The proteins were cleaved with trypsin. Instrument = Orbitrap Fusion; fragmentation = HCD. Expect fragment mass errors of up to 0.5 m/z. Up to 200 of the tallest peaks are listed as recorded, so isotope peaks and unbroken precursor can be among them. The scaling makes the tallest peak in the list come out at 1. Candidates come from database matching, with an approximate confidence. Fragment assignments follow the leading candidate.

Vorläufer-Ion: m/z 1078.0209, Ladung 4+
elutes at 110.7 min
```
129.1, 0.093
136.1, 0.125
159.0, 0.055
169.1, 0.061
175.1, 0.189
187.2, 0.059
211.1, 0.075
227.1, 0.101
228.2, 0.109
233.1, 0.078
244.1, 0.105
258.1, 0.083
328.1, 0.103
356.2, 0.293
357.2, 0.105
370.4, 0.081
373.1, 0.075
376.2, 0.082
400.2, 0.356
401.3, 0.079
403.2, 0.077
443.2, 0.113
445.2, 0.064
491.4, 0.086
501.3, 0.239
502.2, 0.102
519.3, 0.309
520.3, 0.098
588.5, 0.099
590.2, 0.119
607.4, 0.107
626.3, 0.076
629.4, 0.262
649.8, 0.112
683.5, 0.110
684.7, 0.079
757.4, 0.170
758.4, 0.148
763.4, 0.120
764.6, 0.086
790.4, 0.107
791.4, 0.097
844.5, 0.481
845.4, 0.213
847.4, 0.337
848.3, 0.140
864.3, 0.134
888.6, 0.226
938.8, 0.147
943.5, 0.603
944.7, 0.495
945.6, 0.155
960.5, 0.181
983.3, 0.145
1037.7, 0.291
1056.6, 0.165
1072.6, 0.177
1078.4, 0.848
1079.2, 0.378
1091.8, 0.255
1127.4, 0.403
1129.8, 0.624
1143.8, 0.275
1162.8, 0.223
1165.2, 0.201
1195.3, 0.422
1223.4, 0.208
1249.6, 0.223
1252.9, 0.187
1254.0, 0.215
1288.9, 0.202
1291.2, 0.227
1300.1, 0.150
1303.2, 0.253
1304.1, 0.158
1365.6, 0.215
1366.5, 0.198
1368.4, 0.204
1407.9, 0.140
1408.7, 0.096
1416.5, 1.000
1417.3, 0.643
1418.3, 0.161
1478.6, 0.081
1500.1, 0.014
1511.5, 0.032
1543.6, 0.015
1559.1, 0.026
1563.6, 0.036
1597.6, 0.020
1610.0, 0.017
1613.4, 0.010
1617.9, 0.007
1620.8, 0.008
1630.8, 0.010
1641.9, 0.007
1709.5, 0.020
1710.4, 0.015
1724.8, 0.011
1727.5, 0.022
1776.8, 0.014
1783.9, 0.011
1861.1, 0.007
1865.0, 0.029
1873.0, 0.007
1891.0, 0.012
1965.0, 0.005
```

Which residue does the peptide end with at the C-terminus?
It is arginine (R).

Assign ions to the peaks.
136.1 → imm(Y)
159.0 → imm(W)
175.1 → y1
211.1 → b2-NH3
228.2 → b2
328.1 → a3
356.2 → b3
400.2 → y3
401.3 → y3 13C
501.3 → y4
519.3 → b4
520.3 → b4 13C
629.4 → y5
683.5 → b11(2+)
757.4 → y6
763.4 → b6
844.5 → y7
845.4 → y7 13C
847.4 → b7-NH3
848.3 → b7-NH3 13C
864.3 → b7
943.5 → y8
1037.7 → y18(2+)
1056.6 → y9
1195.3 → y20(2+)
1249.6 → b20(2+)
1252.9 → y21(2+)
1303.2 → y22(2+)
1365.6 → b11
1366.5 → b11 13C
1416.5 → y24(2+)
1478.6 → b12

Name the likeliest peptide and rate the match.
VQQYPFTEDQEIPETDWEVYLRETANAIVSQQTPQR (99%)

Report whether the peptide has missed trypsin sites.
Missed sites: 1, after R22.

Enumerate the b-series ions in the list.
b2, b3, b4, b6, b7, b11, b12 and b20.

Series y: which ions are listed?
y1, y3, y4, y5, y6, y7, y8, y9, y18, y20, y21, y22 and y24.

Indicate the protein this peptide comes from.
Replication factor C subunit 3 (Rfc3, Q8R323), residues 235 to 270.